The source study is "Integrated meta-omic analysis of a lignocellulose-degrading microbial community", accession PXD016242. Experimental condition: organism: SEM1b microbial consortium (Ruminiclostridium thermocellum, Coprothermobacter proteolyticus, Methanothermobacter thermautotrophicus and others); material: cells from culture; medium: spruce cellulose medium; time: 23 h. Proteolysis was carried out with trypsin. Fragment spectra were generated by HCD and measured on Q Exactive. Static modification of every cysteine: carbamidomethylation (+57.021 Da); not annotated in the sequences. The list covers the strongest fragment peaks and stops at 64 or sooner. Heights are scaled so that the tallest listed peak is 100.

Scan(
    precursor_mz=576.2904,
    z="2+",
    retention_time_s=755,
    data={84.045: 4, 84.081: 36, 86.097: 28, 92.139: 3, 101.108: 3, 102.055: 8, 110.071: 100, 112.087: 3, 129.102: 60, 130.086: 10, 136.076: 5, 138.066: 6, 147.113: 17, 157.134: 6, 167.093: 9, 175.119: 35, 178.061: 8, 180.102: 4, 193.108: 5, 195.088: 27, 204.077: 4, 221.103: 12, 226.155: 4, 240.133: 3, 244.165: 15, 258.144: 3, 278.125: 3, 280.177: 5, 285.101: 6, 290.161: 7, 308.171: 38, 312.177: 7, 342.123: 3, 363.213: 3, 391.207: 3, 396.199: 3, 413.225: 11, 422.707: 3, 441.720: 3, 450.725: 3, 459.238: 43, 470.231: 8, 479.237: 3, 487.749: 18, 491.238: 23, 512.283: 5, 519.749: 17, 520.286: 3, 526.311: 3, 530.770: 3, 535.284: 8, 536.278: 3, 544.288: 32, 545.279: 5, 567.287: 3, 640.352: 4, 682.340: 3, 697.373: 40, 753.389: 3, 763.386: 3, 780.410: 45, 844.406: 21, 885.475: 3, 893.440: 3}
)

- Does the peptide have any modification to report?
  Yes, modified as follows: oxidation on M4.

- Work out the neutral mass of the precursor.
  1150.566 Da, the result of (m/z minus 1.00728) times 2.

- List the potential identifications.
  IGHM(+15.99)GNITHR 0.99

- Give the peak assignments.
  imm. L/I at 86.097, imm. H at 110.071, imm. R-17 at 112.087, GH-28 internal at 167.093, y1 at 175.119, GH internal at 195.088, a3 at 280.177, HM(+15.99) internal at 285.101, b3-18 at 290.161, b3 at 308.171, y2 at 312.177, GHM(+15.99) internal at 342.123, b4-64 at 391.207, y3-17 at 396.199, y3 at 413.225, y7^2 at 422.707, y8-64^2 at 459.238, y9-64^2 at 487.749, y8^2 at 491.238, y9^2 at 519.749, y4 at 526.311, precursor-64^2 at 544.288, precursor-18^2 at 567.287, y5 at 640.352, y6 at 697.373, y7-64 at 780.410, y7 at 844.406